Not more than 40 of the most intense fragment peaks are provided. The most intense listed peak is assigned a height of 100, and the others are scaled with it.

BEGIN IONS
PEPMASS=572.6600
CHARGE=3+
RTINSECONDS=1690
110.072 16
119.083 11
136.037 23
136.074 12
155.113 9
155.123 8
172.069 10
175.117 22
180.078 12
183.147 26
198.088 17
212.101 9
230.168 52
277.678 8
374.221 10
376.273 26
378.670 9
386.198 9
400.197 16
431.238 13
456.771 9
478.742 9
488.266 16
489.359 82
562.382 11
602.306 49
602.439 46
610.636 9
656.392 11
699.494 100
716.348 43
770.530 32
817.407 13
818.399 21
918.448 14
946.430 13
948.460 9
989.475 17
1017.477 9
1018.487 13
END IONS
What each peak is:
- y1+, 376.27
- y2+, 489.36
- y3+, 602.44
- y4+, 699.49
- y5+, 770.53
- b2+, 374.22
- b3+, 431.24
- b4+, 488.27
- b5+, 602.31
- b6+, 716.35
- b7+, 817.41
- b8+, 946.43
- b9+, 1017.48
- a8+, 918.45
- a9+, 989.48
- int GN, 172.07
- tag ion, 230.17
Top hit: [+229.1629]-SGGGNNTEAPLLK[+229.1629] - very high
Theoretical neutral mass: 1714.9619 Da | Mass error: -2.2 ppm | Explained intensity: 65% | Bonds covered: 11 of 12 | Measured neutral mass: 1714.958 Da | Order not fixed by the main ion series: S1-G2

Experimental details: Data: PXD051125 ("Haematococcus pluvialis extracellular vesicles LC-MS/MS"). Conditions of this sample: organism: Haematococcus pluvialis; material: extracellular vesicles from culture medium; treatment: high light (350 µmol/m2/s) and sodium acetate (45 mM) stress; extract: exosome protein extraction kit, tryptic peptides; method: TMT labelling, HPLC fractionation, LC-MS/MS. The digestion used trypsin.